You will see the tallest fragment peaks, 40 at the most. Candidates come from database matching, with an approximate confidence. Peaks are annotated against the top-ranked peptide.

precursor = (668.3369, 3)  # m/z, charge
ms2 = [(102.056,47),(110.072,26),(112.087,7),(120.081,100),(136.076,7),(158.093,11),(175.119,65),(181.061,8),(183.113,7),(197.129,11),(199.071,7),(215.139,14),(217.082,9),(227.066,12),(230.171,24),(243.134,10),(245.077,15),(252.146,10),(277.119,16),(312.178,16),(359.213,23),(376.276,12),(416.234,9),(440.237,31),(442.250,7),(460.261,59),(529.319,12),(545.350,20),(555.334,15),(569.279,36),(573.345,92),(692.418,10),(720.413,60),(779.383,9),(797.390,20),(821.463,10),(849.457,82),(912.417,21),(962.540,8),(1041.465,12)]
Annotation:
imm(E) 102.056
imm(H) 110.072
imm(R-NH3) 112.087
imm(F) 120.081
y(1)-NH3 158.093
y(1) 175.119
int. TI-H2O 197.129
int. TI 215.139
int. ED-CO 217.082
int. ED-H2O 227.066
whole tag 230.171
int. EL 243.134
int. ED 245.077
int. FE 277.119
y(2) 312.178
b(1) 359.213
y(3) 440.237
b(2)-H2O 442.250
b(2) 460.261
a(3) 545.350
b(3)-H2O 555.334
y(4) 569.279
b(3) 573.345
a(4) 692.418
b(4) 720.413
y(6)-H2O 779.383
y(6) 797.390
a(5) 821.463
b(5) 849.457
y(7) 912.417
b(6) 962.540
y(8) 1041.465
Peptide candidates:
* [TMT6plex]-ETIFELEDEVEQHR (confidence 99%)
PTMs: a TMT 6/10/11-plex tag on the N-terminus; Monoisotopic mass: 2001.9846 Da; Mass error: +2.1 ppm; Share of listed intensity explained: 93%; Bond coverage: 12 of 13; Source protein: Cytospin-A (Specc1l, Q2KN98); Location: 689-702; Organism: Mus musculus; Measured neutral mass: 2001.989 Da

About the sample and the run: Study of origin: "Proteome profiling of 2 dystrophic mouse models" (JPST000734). The sample derives from Mus musculus. Enzyme used for proteolysis: trypsin. The fragmentation method was HCD, and the measurements were made on Q Exactive.